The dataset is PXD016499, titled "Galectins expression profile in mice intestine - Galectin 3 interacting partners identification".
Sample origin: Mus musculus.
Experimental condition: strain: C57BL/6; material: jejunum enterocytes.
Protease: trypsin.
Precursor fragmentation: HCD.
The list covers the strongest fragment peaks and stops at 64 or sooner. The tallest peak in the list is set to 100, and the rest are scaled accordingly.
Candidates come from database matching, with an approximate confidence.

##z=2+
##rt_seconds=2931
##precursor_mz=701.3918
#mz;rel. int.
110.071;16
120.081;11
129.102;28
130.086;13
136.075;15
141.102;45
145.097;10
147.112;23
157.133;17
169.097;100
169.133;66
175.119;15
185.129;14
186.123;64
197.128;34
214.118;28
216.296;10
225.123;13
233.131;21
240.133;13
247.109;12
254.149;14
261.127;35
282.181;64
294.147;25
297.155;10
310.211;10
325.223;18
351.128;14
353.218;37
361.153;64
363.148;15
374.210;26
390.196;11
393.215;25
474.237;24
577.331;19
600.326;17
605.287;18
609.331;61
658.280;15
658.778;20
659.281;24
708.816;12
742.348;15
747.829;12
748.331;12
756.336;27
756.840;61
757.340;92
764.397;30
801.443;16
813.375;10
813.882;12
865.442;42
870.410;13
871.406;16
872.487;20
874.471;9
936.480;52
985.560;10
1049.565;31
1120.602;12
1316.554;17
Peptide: LAPALATGNTVVM[+15.9949]K [99%]
Formula: C61H108N16O19S
Precursor mass error: -0.5 ppm
Explained intensity: 36%
Bond coverage: 9 of 13
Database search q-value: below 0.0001
Observed mass: 1400.769 Da
Order not shown by the fragments: L1-A2, G8-V11
Fragment annotation:
282.181,b3
609.331,y12++
936.480,y9
865.442,y8
353.218,b4
1049.565,y10
764.397,y7
129.102,y1-H2O
294.147,y2
393.215,y3
147.112,y1
872.487,y9-CH4SO
577.331,y12-CH4SO++
325.223,a4
157.133,a2
600.326,y12-H2O++
801.443,y8-CH4SO
185.129,b2
130.086,y1-NH3
240.133,int APA
1120.602,y11
985.560,y10-CH4SO
Likely interfering peptide: NVM[+15.9949]LLPVGSADDGAHSQNEK, 3+, precursor 700.00. Ions: b2 214.118, b3 361.153, y3 390.196, b4 474.237, y5 605.287, y6 742.348, y8 870.410